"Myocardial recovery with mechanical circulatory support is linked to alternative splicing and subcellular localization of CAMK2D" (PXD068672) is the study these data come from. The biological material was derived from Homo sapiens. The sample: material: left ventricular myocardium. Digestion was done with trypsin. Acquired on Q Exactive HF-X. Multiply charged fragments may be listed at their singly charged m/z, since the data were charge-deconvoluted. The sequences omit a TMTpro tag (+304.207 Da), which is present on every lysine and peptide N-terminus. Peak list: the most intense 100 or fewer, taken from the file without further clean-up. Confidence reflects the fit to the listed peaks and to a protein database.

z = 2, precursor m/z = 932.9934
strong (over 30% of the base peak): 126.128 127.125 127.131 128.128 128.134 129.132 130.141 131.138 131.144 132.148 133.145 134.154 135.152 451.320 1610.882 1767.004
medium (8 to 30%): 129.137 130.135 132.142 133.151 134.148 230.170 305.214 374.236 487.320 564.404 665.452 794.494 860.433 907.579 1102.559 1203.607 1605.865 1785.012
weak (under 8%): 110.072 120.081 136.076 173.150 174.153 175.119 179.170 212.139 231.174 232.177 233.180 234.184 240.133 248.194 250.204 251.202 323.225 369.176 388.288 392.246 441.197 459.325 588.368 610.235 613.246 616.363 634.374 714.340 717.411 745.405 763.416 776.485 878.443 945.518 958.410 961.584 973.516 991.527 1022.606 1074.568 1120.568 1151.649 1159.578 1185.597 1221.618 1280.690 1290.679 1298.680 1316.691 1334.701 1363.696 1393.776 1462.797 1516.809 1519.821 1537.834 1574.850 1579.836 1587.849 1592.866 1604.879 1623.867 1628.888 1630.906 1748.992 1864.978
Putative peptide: S(ph)LEEDLETLK, 99%
Mods: phosphorylation on S1
Error: -0.3 ppm
Intensity explained: 76%
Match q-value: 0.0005
Protein match: Nestin (NES, P48681)
Residues: 578-587
Taxon: Homo sapiens
Order taken from the database: none
Identified fragments: 126.128 -> reporter ion, 127.125 -> reporter ion, 127.131 -> reporter ion, 128.128 -> reporter ion, 128.134 -> reporter ion, 129.132 -> reporter ion, 129.137 -> reporter ion, 130.135 -> reporter ion, 130.141 -> reporter ion, 131.138 -> reporter ion, 131.144 -> reporter ion, 132.142 -> reporter ion, 132.148 -> reporter ion, 133.145 -> reporter ion, 133.151 -> reporter ion, 134.148 -> reporter ion, 134.154 -> reporter ion, 135.152 -> reporter ion, 305.214 -> intact tag, 451.320 -> y1, 487.320 -> b2-H3PO4, 564.404 -> y2, 616.363 -> b3-H3PO4, 665.452 -> y3, 714.340 -> b3, 745.405 -> b4-H3PO4, 776.485 -> y4-H2O, 794.494 -> y4, 860.433 -> b5-H3PO4, 907.579 -> y5, 958.410 -> b5, 973.516 -> b6-H3PO4, 1022.606 -> y6, 1102.559 -> b7-H3PO4, 1151.649 -> y7, 1203.607 -> b8-H3PO4, 1280.690 -> y8, 1316.691 -> b9-H3PO4, 1393.776 -> y9, 1864.978 -> parent